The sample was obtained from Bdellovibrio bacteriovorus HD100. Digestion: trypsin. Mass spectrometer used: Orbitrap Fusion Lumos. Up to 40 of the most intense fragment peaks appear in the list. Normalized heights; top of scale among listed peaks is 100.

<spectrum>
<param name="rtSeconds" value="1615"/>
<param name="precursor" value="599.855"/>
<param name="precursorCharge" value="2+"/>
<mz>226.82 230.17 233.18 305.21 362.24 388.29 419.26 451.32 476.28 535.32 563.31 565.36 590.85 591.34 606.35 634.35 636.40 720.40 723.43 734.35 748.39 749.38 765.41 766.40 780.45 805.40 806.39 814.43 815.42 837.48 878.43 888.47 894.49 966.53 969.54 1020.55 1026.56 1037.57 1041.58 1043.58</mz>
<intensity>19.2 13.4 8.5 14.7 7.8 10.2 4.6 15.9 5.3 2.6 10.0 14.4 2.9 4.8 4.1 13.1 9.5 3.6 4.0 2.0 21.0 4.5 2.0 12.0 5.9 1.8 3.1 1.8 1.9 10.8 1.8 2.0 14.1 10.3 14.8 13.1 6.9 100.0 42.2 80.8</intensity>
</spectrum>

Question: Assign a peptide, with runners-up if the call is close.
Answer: [+304.2071]-GGGSANK[+304.2071]
P(correct): 0.99

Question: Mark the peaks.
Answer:
451.32 → y1+
565.36 → y2+
636.40 → y3+
723.43 → y4+
780.45 → y5+
837.48 → y6+
362.24 → b1+
419.26 → b2+
476.28 → b3+
563.31 → b4+
634.35 → b5+
748.39 → b6+
535.32 → a4+
606.35 → a5+
720.40 → a6+
590.85 → parent-H2O++
591.34 → parent-NH3++
305.21 → whole tag

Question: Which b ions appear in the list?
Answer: b1, b2, b3, b4, b5 and b6.

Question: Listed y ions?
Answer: y1, y2, y3, y4, y5 and y6.